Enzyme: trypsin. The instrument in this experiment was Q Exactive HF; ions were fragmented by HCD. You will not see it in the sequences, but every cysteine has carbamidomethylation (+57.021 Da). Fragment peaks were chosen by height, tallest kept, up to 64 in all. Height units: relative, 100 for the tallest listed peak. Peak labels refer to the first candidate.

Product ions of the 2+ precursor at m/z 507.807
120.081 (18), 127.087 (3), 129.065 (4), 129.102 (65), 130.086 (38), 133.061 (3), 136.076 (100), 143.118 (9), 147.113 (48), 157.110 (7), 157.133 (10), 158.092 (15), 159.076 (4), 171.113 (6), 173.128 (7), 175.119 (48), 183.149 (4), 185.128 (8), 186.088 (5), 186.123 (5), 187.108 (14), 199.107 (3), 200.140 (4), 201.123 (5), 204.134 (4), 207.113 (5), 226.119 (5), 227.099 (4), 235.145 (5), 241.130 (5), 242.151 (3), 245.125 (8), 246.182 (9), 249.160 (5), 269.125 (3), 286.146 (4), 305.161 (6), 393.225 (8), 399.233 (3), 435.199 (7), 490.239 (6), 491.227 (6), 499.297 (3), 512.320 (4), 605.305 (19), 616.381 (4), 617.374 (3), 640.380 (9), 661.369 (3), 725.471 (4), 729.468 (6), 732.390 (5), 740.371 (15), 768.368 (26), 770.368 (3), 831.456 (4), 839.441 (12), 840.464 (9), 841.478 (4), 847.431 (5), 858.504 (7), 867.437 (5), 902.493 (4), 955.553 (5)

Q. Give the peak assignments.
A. y(1)-H2O at 157.110; y(1)-NH3 at 158.092; y(1) at 175.119; y(2)-NH3 at 245.125; b(2)-NH3 at 269.125; b(2) at 286.146; b(3) at 399.233; p-NH3^2 at 499.297; b(4) at 512.320; y(5) at 616.381; b(5) at 640.380; y(6) at 729.468; y(7)-NH3 at 841.478; y(7) at 858.504

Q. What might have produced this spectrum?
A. REILQISR (99%)

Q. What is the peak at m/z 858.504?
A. Ion: y(7). m/z: 858.504. Corresponds to the last 7 residues (EILQISR), charge 1+.

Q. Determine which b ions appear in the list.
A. b2, b3, b4 and b5.

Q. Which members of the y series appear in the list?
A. y1, y5, y6 and y7.

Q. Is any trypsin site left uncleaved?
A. Count: 1. Location: after R1.